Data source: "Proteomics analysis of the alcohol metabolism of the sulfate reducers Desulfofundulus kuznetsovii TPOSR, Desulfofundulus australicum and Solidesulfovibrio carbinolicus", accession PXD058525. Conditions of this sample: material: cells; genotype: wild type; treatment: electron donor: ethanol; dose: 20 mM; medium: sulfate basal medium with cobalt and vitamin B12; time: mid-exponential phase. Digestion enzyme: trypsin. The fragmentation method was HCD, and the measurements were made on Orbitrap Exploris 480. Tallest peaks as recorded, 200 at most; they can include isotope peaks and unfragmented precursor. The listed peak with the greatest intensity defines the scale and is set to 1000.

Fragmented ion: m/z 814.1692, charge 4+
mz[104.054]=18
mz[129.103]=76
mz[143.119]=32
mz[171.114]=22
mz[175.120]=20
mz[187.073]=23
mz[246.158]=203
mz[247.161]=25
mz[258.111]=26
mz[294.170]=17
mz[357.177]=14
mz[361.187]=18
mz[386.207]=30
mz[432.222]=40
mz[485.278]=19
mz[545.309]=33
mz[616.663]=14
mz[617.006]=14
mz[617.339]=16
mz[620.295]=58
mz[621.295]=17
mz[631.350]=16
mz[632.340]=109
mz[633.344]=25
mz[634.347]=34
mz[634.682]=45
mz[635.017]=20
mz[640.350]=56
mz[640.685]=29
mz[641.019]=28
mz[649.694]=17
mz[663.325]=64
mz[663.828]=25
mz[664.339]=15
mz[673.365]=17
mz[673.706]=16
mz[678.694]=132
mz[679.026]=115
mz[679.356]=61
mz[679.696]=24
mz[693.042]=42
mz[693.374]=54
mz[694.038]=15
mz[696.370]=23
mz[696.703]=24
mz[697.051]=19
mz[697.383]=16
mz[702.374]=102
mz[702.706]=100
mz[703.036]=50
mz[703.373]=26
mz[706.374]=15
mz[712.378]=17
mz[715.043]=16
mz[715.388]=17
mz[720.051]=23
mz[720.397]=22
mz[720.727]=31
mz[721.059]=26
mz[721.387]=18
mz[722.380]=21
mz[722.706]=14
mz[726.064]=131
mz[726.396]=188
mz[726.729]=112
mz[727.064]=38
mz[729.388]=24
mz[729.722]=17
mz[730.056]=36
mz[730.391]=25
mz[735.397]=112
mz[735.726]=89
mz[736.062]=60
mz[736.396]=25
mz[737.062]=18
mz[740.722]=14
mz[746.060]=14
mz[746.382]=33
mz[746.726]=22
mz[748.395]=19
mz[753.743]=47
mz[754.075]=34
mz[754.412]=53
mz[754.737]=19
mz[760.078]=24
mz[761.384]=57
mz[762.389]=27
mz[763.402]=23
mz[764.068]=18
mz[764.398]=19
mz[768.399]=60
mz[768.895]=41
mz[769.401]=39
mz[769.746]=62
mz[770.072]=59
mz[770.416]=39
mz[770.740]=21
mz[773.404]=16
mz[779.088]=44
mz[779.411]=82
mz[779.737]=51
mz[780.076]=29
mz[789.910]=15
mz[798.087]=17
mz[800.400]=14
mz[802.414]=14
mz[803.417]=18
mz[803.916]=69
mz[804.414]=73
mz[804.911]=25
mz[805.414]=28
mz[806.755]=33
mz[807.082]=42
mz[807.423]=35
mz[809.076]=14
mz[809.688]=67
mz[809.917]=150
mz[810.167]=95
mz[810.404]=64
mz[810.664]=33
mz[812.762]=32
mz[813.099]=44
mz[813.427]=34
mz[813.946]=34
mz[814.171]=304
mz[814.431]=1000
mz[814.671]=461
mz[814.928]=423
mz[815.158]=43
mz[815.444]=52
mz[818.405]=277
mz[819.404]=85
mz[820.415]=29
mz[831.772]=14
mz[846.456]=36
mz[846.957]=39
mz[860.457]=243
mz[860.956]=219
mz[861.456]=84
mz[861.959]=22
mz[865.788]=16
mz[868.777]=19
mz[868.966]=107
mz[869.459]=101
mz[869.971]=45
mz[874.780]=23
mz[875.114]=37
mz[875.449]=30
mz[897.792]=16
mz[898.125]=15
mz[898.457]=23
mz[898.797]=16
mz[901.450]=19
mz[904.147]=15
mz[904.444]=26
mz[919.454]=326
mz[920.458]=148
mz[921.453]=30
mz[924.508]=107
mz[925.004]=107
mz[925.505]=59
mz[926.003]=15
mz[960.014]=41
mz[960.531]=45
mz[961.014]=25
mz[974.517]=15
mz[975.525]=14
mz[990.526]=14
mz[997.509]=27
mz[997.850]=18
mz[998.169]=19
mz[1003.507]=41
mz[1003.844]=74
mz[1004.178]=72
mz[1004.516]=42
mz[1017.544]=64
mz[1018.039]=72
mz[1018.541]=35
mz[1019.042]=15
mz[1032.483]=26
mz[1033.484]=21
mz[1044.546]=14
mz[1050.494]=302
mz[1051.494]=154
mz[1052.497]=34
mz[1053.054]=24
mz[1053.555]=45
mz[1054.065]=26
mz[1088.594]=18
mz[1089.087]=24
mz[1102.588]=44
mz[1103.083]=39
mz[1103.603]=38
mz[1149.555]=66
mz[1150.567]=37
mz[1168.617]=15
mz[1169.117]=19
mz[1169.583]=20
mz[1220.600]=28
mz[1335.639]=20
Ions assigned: 175.120 [y1 +R], 246.158 [y2 +A], 361.187 [y3 +D], 432.222 [y4 +A], 545.309 [y5 +I], 632.340 [y6 +S], 761.384 [y7 +E], 818.405 [y8 +G], 919.454 [y9 +T], 1050.494 [y10 +M], 1149.555 [y11 +V], 1220.600 [y12 +A], 1335.639 [y13 +D], 294.170 [b2 +HR], 620.295 [b5 +NPD], 663.325 [b11++], 768.399 [b13++ +PI], 803.916 [b14++ +A], 860.457 [b15++ +L], 924.508 [b16++ +K], 960.014 [b17++ +A], 640.350 [b17+++], 1017.544 [b18++ +D], 678.694 [b18+++], 1053.054 [b19++ +A], 702.374 [b19+++], 1102.588 [b20++ +V], 735.397 [b20+++], 831.772 [b23+++ +MTG], 874.780 [b24+++ +E], 1003.507 [b28+++], 800.400 [y8-H2O], 901.450 [y9-H2O], 1032.483 [y10-H2O], 1044.546 [b19-NH3++], 809.917 [precursor-NH3++++], 814.171 [precursor++++], 143.119 [int. AV-CO], 171.114 [int. AV], 187.073 [int. AD], 258.111 [int. ADA], 357.177 [int. ADAV], 386.207 [int. KADA], 104.054 [M immonium], 247.161 [y2 iso1], 621.295 [b5 iso1], 633.344 [y6 iso1], 640.685 [b17+++ iso1], 641.019 [b17+++ iso2], 663.828 [b11++ iso1], 679.026 [b18+++ iso1], 679.356 [b18+++ iso2], 679.696 [b18+++ iso3], 702.706 [b19+++ iso1], 703.036 [b19+++ iso2], 703.373 [b19+++ iso3], 735.726 [b20+++ iso1], 736.062 [b20+++ iso2], 736.396 [b20+++ iso3], 762.389 [y7 iso1], 768.895 [b13++ iso1], 769.401 [b13++ iso2], 804.414 [b14++ iso1], 804.911 [b14++ iso2], 805.414 [b14++ iso3], 810.167 [precursor-NH3++++ iso1], 819.404 [y8 iso1], 860.956 [b15++ iso1], 861.456 [b15++ iso2], 861.959 [b15++ iso3], 875.114 [b24+++ iso1], 875.449 [b24+++ iso2], 920.458 [y9 iso1], 921.453 [y9 iso2], 925.004 [b16++ iso1], 925.505 [b16++ iso2], 926.003 [b16++ iso3], 1003.844 [b28+++ iso1], 1004.178 [b28+++ iso2], 1004.516 [b28+++ iso3], 1018.039 [b18++ iso1], 1018.541 [b18++ iso2], 1019.042 [b18++ iso3], 1033.484 [y10-H2O iso1], 1051.494 [y10 iso1], 1052.497 [y10 iso2], 1053.555 [b19++ iso1], 1054.065 [b19++ iso2], 1103.083 [b20++ iso1], 1150.567 [y11 iso1]
Proposed peptides: {"HRNPDGSYLERPIALKADAVMTGESIADAR": "99%"}
Modifications: none; Monoisotopic mass: 3252.6310 Da; Precursor error: +5.1 ppm; Protein: Protein translocase subunit SecD (secD, A0A4P6HNP5); Location: 238-267